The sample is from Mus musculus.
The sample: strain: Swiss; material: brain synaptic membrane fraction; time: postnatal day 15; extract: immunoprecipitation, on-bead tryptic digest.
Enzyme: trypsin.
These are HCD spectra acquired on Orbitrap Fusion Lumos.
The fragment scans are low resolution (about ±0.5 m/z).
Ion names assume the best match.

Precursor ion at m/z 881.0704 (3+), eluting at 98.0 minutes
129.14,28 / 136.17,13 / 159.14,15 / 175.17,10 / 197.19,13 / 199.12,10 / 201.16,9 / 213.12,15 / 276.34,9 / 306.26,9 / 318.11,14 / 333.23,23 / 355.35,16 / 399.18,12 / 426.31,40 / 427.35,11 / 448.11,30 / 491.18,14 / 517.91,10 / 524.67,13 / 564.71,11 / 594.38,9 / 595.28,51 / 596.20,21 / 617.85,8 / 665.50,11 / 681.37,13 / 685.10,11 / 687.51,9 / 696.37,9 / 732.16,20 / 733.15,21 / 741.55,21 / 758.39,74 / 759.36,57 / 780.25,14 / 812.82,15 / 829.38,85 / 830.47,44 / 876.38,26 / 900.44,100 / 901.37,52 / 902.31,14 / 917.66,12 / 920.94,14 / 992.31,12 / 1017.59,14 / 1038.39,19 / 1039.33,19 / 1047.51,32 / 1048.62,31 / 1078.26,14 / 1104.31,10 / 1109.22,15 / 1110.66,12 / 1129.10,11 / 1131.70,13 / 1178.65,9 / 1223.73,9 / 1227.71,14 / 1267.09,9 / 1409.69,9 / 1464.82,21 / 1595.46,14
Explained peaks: 175.17 (y1+) | 333.23 (y3+) | 448.11 (y4+) | 595.28 (y5+) | 758.39 (y6+) | 829.38 (y7+) | 900.44 (y8+) | 1047.51 (y9+) | 1178.65 (y10+) | 812.82 (y14++) | 355.35 (b3+) | 426.31 (b4+) | 1017.59 (b9+) | 136.17 (imm(Y)) | 427.35 (b4+ iso1) | 596.20 (y5+ iso1) | 830.47 (y7+ iso1) | 901.37 (y8+ iso1)
Rank 1: KILAPDMFTESDDMFAAYFDSAR (very high, 99%)
Monoisotopic mass: 2640.1876 Da
Mass error: +0.7 ppm
Matched intensity: 48%
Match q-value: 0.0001
Observed mass: 2640.189 Da
Order not fixed by the main ion series: K1-L3, P5-T9, E10-D13, S21-A22